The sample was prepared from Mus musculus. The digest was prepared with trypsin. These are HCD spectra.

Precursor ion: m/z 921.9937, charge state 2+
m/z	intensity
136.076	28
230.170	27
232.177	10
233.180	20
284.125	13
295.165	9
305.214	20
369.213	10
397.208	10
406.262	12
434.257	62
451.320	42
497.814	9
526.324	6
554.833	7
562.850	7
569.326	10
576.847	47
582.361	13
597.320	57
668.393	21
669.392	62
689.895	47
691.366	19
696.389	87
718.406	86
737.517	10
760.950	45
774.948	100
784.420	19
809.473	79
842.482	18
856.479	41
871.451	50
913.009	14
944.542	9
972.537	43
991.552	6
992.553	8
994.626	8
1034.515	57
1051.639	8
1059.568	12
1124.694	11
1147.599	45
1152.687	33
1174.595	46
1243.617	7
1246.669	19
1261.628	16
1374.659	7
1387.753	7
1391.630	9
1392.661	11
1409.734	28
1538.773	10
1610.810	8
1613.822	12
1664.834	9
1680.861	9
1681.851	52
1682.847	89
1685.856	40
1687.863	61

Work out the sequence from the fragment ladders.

The precursor appears at m/z 921.9937 with charge 2+; its neutral mass is 1841.973 Da.

Starting from water plus a proton (19.018), the y series reads from the C-terminus:
y1 451.320: +432.302 = K(+304.21)
y2 582.361: +131.041 = M
y3 669.392: +87.031 = S
y4 784.420: +115.028 = D
y5 871.451: +87.031 = S
y6 1034.515: +163.064 = Y
y7 1147.599: +113.084 = L/I
y8 1246.669: +99.070 = V
y9 1409.734: +163.065 = Y
Whole peptide (MH+) minus the last y ion: 433.25 = E with the terminal +304.21

b ladder (N-terminus first), start = proton (1.007):
b1 434.257: +433.250 = E with the terminal +304.21
b2 597.320: +163.063 = Y
b3 696.389: +99.069 = V
b4 809.473: +113.084 = L/I
b5 972.537: +163.064 = Y
b6 1059.568: +87.031 = S
b7 1174.595: +115.027 = D
b8 1261.628: +87.033 = S
b9 1392.661: +131.033 = M
Step from the last b ion to MH+ less water: 432.31 = K(+304.21)

The peptide assignment is (tmtpro)-EYVLYSDSMK(tmtpro), for which the calculated mass is 1841.973 Da. The masses do not tell L from I, so that choice is not read from the ladders.

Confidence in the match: 99%
Marked peaks: {"136.076": "Y immonium", "305.214": "cleaved tag", "406.262": "a1", "434.257": "b1", "451.320": "y1", "569.326": "a2", "582.361": "y2", "597.320": "b2", "668.393": "a3", "669.392": "y3", "696.389": "b3", "784.420": "y4", "809.473": "b4", "871.451": "y5", "944.542": "a5", "972.537": "b5", "1034.515": "y6", "1059.568": "b6", "1147.599": "y7", "1174.595": "b7", "1243.617": "b8-H2O", "1246.669": "y8", "1261.628": "b8", "1374.659": "b9-H2O", "1392.661": "b9", "1409.734": "y9"}